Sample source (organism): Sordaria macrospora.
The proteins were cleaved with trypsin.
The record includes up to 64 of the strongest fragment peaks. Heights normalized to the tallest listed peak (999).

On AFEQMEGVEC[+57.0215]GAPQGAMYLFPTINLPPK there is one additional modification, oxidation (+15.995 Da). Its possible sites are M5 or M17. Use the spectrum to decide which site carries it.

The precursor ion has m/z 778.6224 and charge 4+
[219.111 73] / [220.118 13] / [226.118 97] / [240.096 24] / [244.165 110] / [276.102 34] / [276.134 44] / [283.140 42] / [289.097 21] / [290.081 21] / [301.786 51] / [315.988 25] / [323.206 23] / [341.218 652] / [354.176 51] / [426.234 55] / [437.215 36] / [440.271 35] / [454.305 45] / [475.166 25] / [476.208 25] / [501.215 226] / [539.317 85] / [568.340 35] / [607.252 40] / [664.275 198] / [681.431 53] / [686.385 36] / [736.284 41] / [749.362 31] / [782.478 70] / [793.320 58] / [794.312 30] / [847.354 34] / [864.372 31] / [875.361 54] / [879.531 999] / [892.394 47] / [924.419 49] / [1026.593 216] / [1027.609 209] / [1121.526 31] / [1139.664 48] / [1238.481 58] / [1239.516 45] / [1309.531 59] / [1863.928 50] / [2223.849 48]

M17 carries the modification: AFEQMEGVEC[+57.0215]GAPQGAM[+15.9949]YLFPTINLPPK. Compatible with b(7) at 793.320, b(11) at 1238.481 and b(12) at 1309.531: M17. Not compatible: M5.

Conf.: high, 99%
Peak labels: y(2) = 244.165, y(3) = 341.218, y(4) = 454.305, y(5) = 568.340, y(6) = 681.431, y(7) = 782.478, y(8) = 879.531, y(8)++ = 440.271, y(9) = 1026.593, y(10) = 1139.664, b(2) = 219.111, b(4) = 476.208, b(5) = 607.252, b(6) = 736.284, b(7) = 793.320, b(8) = 892.394, b(11) = 1238.481, b(12) = 1309.531, y(3)-H2O = 323.206, b(8)-NH3 = 875.361, internal PQ = 226.118, internal GAM[+15.9949] = 276.102, internal PQG = 283.140, internal C[+57.0215]GA = 289.097, internal EC[+57.0215] = 290.081, internal GAPQ = 354.176, internal PTIN = 426.234, internal PQGAM[+15.9949] = 501.215, internal PTINL = 539.317, internal PQGAM[+15.9949]Y = 664.275